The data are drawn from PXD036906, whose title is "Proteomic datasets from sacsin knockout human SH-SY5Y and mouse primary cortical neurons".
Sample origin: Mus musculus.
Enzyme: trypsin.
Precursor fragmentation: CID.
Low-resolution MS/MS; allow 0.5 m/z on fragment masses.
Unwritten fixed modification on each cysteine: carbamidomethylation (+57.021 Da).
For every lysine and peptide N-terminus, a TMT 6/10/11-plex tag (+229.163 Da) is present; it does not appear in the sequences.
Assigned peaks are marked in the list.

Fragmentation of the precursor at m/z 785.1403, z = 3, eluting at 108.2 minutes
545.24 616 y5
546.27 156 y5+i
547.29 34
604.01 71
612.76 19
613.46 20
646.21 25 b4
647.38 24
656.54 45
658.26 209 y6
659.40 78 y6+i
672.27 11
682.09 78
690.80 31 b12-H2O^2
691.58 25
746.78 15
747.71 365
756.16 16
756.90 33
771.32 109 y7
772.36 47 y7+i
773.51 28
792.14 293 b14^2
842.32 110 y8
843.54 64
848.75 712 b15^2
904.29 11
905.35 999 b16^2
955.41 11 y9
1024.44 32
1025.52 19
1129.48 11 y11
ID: IGVFPPAISISSIALLPSSVR (90%)
Modifications: only the fixed ones; Molecular formula: C107[13C]4H186N25[15N]O29; Mass error: +0.3 ppm; Explained intensity: 79%; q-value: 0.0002; Taxon: Mus musculus